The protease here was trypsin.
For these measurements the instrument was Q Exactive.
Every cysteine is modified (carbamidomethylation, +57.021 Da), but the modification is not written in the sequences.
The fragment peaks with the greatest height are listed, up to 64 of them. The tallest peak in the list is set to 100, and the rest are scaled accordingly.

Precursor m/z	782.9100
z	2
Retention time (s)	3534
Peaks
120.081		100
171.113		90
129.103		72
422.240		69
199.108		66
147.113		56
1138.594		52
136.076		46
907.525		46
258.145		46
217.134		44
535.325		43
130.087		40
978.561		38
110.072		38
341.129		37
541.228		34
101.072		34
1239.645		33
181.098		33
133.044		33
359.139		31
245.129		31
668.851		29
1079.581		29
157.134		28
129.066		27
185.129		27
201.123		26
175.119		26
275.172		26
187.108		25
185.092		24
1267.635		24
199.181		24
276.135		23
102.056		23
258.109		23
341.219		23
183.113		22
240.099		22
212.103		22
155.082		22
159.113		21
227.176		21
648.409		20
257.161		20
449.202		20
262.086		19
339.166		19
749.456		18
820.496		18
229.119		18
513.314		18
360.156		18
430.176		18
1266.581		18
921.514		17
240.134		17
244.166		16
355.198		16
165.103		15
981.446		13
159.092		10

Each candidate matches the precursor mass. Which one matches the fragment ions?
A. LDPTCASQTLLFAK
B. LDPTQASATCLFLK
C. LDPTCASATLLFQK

(C)
Matched fragment ions of the b and y series: 8 for A, 5 for B and 13 for C.

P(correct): 99%
Fragment matches: 147.113 y1 +K | 275.172 y2 +Q | 422.240 y3 +F | 535.325 y4 +L | 648.409 y5 +L | 749.456 y6 +T | 820.496 y7 +A | 907.525 y8 +S | 978.561 y9 +A | 1138.594 y10 +C | 1239.645 y11 +T | 668.851 y12^2 +P | 229.119 b2 +LD | 129.103 y1-H2O | 130.087 y1-NH3 | 257.161 y2-H2O | 258.145 y2-NH3 | 201.123 a2 | 341.129 internal PTC-H2O | 359.139 internal PTC | 430.176 internal PTCA | 101.072 imm(Q) | 120.081 imm(F) | 133.044 imm(C(cam))